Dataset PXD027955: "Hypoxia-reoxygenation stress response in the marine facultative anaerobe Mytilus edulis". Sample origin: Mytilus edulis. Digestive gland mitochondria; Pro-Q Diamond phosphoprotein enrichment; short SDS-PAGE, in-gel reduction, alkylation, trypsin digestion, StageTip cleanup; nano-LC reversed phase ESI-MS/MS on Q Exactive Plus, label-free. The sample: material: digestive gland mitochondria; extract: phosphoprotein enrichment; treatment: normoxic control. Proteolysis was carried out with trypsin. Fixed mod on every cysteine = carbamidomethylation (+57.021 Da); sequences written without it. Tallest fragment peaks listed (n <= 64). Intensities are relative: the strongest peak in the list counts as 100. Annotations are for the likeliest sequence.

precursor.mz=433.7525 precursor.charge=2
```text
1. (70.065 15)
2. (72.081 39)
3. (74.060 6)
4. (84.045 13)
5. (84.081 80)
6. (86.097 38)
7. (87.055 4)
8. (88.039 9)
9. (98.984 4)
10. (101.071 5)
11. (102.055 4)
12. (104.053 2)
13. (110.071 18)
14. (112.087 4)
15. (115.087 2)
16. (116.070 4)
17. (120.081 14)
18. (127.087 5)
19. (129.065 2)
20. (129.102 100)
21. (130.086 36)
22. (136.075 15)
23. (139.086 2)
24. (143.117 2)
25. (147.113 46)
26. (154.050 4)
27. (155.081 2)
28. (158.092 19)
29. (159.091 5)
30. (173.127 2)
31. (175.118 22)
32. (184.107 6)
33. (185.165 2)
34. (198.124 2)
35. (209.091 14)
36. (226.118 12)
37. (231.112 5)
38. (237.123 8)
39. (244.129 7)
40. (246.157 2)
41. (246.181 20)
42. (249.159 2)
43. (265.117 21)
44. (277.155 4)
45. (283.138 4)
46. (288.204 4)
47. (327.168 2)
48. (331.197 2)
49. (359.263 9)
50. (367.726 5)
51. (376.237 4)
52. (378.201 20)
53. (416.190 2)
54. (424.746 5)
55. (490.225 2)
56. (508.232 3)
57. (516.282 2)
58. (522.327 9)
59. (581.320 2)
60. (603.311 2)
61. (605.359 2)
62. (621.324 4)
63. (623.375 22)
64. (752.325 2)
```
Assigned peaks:
129.102 → y1-H2O
84.081 → Imm-K-NH3
147.113 → y1
72.081 → Imm-V
86.097 → Imm-L/I
130.086 → y1-NH3
623.375 → y5
246.181 → y2
378.201 → int TYL
136.075 → Imm-Y
226.118 → b2-H2O
522.327 → y4
359.263 → y3
88.039 → a1
244.129 → b2
74.060 → Imm-T
424.746 → prec-H2O 2+
367.726 → y6-NH3 2+
376.237 → y6 2+
621.324 → b5
490.225 → b4-H2O
605.359 → y5-H2O
603.311 → b5-H2O
327.168 → b3-H2O
Best candidate: DKTYLVK
Confidence in the match: 99%
Modified residues: none; Calculated mass: 865.4909 Da; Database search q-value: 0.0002; Protein match: non-specific serine/threonine protein kinase (MEDL_63647, A0A8S3V6C4); Observed mass: 865.490 Da; Residues the ladder does not order: none